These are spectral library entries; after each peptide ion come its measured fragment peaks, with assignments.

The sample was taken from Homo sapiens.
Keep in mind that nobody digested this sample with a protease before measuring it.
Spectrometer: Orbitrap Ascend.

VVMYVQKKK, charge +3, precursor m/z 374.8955
1. 129.102 / 1.000 (y1-H2O)
2. 136.076 / 0.840 (imm(Y))
3. 120.081 / 0.637
4. 477.293 / 0.437
5. 130.086 / 0.373 (y1-NH3)
6. 357.068 / 0.354
7. 793.493 / 0.337 (y6)
8. 159.113 / 0.280
9. 147.113 / 0.272 (y1)
10. 267.116 / 0.260
11. 390.247 / 0.212
12. 171.150 / 0.210 (a2)
13. 359.066 / 0.210
14. 630.431 / 0.209 (y5)
15. 110.072 / 0.183
16. 258.146 / 0.154
17. 295.069 / 0.153
18. 155.118 / 0.148
19. 463.273 / 0.147
20. 740.321 / 0.144
21. 221.075 / 0.132
22. 182.081 / 0.128
23. 562.274 / 0.119
24. 240.135 / 0.117
25. 462.772 / 0.109 (y7 2+)
26. 1007.609 / 0.107
27. 201.124 / 0.104
28. 616.343 / 0.104
29. 173.129 / 0.102
30. 778.329 / 0.102
31. 165.055 / 0.098
32. 176.053 / 0.097
33. 183.150 / 0.094
34. 113.071 / 0.091
35. 531.363 / 0.091 (y4)
36. 287.008 / 0.088
37. 474.255 / 0.086
38. 203.122 / 0.084
39. 119.049 / 0.080
40. 229.119 / 0.078
41. 332.139 / 0.077
42. 370.662 / 0.077
43. 257.198 / 0.074 (y2-H2O)
44. 924.537 / 0.074 (y7)
45. 175.120 / 0.074
46. 257.162 / 0.073
47. 423.254 / 0.072
48. 135.034 / 0.070
49. 503.329 / 0.069
50. 648.384 / 0.068
51. 295.112 / 0.068
52. 199.145 / 0.068 (b2)
53. 276.155 / 0.065
54. 431.274 / 0.065
55. 691.295 / 0.063
56. 1120.485 / 0.063
57. 222.095 / 0.061
58. 188.072 / 0.060
59. 270.193 / 0.060
60. 183.113 / 0.060
61. 427.204 / 0.059
62. 565.771 / 0.059
63. 230.146 / 0.058
64. 712.000 / 0.057
Assignment confidence: 99%

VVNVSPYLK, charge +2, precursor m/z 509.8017
1. 1017.631 / 1.000
2. 861.543 / 0.869
3. 730.502 / 0.502
4. 820.458 / 0.391 (y7)
5. 773.393 / 0.251
6. 129.102 / 0.213 (y1-H2O)
7. 529.381 / 0.198
8. 629.455 / 0.167
9. 171.149 / 0.158 (a2)
10. 729.503 / 0.124
11. 843.527 / 0.090
12. 175.119 / 0.087
13. 416.298 / 0.076
14. 628.451 / 0.075
15. 607.348 / 0.073 (y5)
16. 120.081 / 0.067
17. 870.446 / 0.067
18. 676.344 / 0.059
19. 999.622 / 0.058
20. 520.314 / 0.058 (y4)
21. 195.100 / 0.055
22. 217.134 / 0.053
23. 279.121 / 0.053
24. 860.541 / 0.049
25. 244.166 / 0.049
26. 430.774 / 0.046
27. 173.129 / 0.045
28. 387.702 / 0.044
29. 706.416 / 0.043 (y6)
30. 387.200 / 0.038
31. 407.992 / 0.038
32. 394.984 / 0.036
33. 295.165 / 0.034
34. 199.145 / 0.034 (b2)
35. 303.214 / 0.032
36. 774.471 / 0.032
37. 746.473 / 0.032
38. 919.523 / 0.032 (y8)
39. 187.145 / 0.029
40. 157.097 / 0.027
41. 436.995 / 0.027
42. 233.095 / 0.027
43. 604.364 / 0.026
44. 371.177 / 0.026
45. 817.472 / 0.026
46. 365.252 / 0.025
47. 803.431 / 0.025 (y7-NH3)
48. 160.079 / 0.024
49. 215.139 / 0.024
50. 427.231 / 0.021
51. 313.187 / 0.020 (b3)
52. 315.230 / 0.020
53. 338.674 / 0.020
54. 136.076 / 0.019 (imm(Y))
55. 491.800 / 0.019
56. 147.113 / 0.019 (y1)
57. 465.998 / 0.019
58. 470.243 / 0.018
59. 245.130 / 0.018
60. 215.121 / 0.018
61. 182.082 / 0.017
62. 369.027 / 0.017
63. 736.213 / 0.017
64. 243.116 / 0.016
Assignment confidence: 99%